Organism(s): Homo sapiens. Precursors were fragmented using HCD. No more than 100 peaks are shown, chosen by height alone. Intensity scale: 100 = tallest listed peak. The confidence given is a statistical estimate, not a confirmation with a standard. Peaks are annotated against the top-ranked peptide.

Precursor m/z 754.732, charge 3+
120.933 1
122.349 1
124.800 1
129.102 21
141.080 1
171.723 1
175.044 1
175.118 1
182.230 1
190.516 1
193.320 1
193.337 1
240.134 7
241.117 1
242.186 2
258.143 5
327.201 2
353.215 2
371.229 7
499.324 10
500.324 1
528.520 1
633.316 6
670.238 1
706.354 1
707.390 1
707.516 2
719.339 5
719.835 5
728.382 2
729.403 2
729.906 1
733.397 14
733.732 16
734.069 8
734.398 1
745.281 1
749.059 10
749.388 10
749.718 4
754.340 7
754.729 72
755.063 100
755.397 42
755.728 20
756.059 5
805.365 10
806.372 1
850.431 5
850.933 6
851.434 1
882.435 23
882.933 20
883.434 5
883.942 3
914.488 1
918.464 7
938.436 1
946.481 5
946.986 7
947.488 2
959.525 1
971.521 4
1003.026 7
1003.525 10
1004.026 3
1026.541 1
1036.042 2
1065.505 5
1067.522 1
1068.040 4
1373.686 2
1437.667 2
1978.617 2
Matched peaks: 175.118 [y1], 240.134 [b2-H2O], 241.117 [b2-NH3], 242.186 [internal LK], 258.143 [b2], 327.201 [internal KPT], 353.215 [b3-H2O], 371.229 [b3], 499.324 [b4], 500.324 [b4 iso1], 633.316 [y5], 719.339 [y12 2+], 719.835 [y12 2+ iso1], 729.403 [b12 2+], 729.906 [b12 2+ iso1], 733.397 [parent-CH4SO 3+], 733.732 [parent-CH4SO 3+ iso1], 734.069 [parent-CH4SO 3+ iso2], 734.398 [parent-CH4SO 3+ iso3], 749.059 [parent-NH3 3+], 749.388 [parent-NH3 3+ iso1], 749.718 [parent-NH3 3+ iso2], 754.729 [parent 3+], 755.063 [parent 3+ iso1], 755.397 [parent 3+ iso2], 755.728 [parent 3+ iso3], 805.365 [y7], 806.372 [y7 iso1], 850.431 [y15-CH4SO 2+], 850.933 [y15-CH4SO 2+ iso1], 851.434 [y15-CH4SO 2+ iso2], 882.435 [y15 2+], 882.933 [y15 2+ iso1], 883.434 [y15 2+ iso2], 883.942 [y15 2+ iso3], 914.488 [y16-CH4SO 2+], 918.464 [y8], 946.481 [y16 2+], 946.986 [y16 2+ iso1], 947.488 [y16 2+ iso2], 1003.026 [y17 2+], 1003.525 [y17 2+ iso1], 1004.026 [y17 2+ iso2], 1036.042 [b18-NH3 2+], 1065.505 [y9], 1437.667 [y12]
ID: KELKPTKPM(ox)QFLGDEETVR
Posterior probability: 0.99
Other possibilities: none
Modifications: oxidation on M9; Formula: C99H164N26O32S; Intensity explained: 88%; Cleavages seen: 9 of 18; Protein: Phosphoglycerate mutase 2 (PGAM2, P15259); Residues: 222-240; Species: Homo sapiens; Neutral mass: 2261.174 Da; Order not shown by the fragments: K1-E2, P5-K7, P8-Q10, G13-D14, E15-V18